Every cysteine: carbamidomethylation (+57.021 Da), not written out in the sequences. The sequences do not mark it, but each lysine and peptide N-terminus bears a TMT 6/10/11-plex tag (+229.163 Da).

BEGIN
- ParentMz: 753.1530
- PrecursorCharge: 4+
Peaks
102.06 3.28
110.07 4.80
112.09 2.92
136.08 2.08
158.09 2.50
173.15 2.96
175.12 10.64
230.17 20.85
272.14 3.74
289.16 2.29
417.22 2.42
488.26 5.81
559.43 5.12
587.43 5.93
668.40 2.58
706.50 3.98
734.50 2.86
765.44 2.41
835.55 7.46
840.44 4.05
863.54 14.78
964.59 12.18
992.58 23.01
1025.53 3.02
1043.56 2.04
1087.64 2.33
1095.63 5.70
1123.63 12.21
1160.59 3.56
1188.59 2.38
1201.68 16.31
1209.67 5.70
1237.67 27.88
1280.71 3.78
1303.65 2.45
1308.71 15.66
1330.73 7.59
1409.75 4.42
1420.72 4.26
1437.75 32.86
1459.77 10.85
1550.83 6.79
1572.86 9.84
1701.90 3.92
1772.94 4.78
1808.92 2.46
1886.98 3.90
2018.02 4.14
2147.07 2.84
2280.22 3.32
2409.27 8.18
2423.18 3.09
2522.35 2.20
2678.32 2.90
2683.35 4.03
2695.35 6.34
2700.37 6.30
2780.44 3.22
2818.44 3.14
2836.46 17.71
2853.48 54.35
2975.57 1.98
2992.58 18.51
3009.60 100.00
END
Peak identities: {"y1": 175.12, "y2": 289.16, "y3": 417.22, "y4": 488.26, "y7": 1087.64, "y8": 1201.68, "y9": 1330.73, "y10": 1459.77, "y11": 1572.86, "y12": 1701.90, "y13": 1772.94, "y14": 1886.98, "y15": 2018.02, "y16": 2147.07, "y18": 2423.18, "b1": 587.43, "b2": 734.50, "b3": 863.54, "b4": 992.58, "b5": 1123.63, "b6": 1237.67, "b7": 1308.71, "b8": 1437.75, "b9": 1550.83, "b10^2": 840.44, "b11": 1808.92, "b13": 2280.22, "b14": 2409.27, "b15": 2522.35, "y1-NH3": 158.09, "y2-NH3": 272.14, "b8-NH3": 1420.72, "b18-NH3": 2818.44, "a1": 559.43, "a2": 706.50, "a3": 835.55, "a4": 964.59, "a5": 1095.63, "a6": 1209.67, "a7": 1280.71, "a8": 1409.75, "precursor": 3009.60, "imm E": 102.06, "imm R-NH3": 112.09, "whole tag": 230.17}
Top hit: KFEEMNAELEENKELAQNR
Estimated confidence: 99%
Formula: C121[13C]12H216N31[15N]3O42S; Monoisotopic mass: 3008.5846 Da; Precursor mass error: -0.6 ppm; Intensity explained: 75%; Bonds covered: 18 of 18; Protein match: E3 ubiquitin-protein ligase BRE1A (RNF20, Q5VTR2); Protein positions: 324-342; Organism: Homo sapiens; Observed mass: 3008.583 Da

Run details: The sample comes from Homo sapiens. The sample: strain: iPSC line with NKX2-1 GFP and SFTPC tdTomato reporters; material: iPSC-derived alveolar epithelial type 2 cells; genotype: doxycycline-inducible KRAS G12D in AAVS1; extract: whole proteome; tmt mix: doxycycline vs vehicle. Peptides were produced with trypsin as the protease. Instrument used: Q Exactive HF-X. Fragment m/z values are singly charged equivalents where a charge could be assigned, and as recorded otherwise.